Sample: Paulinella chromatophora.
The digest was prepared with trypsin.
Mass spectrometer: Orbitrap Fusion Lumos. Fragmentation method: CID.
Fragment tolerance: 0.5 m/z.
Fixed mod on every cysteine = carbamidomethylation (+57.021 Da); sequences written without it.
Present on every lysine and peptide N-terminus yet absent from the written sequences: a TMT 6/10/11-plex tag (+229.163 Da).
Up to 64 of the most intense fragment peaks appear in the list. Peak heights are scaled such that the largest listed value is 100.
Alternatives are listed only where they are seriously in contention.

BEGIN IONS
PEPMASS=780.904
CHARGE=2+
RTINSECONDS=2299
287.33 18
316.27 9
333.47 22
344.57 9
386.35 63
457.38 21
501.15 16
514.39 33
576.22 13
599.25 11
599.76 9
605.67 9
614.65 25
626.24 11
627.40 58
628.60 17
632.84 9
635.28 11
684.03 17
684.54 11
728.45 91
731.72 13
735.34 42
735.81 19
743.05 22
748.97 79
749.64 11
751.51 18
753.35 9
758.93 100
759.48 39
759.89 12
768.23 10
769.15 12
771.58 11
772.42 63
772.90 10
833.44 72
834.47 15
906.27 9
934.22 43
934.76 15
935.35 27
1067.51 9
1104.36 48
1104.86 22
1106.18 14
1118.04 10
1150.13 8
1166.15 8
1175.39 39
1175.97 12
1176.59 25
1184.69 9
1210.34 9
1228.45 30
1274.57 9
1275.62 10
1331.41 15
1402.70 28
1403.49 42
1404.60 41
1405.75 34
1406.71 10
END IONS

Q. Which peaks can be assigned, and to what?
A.
* 576.22 = y5
* 833.44 = y7 +PC
* 934.22 = y8 +T
* 1104.36 = y10 +GL
* 1175.39 = y11 +A
* 1274.57 = y12 +V
* 287.33 = b1 +G
* 386.35 = b2 +V
* 457.38 = b3 +A
* 514.39 = b4 +G
* 627.40 = b5 +L
* 728.45 = b6 +T
* 316.27 = y3-NH3
* 628.60 = b5 13C
* 834.47 = y7 13C

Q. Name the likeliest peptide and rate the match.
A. GVAGLTPCNESAR, near certain, 99%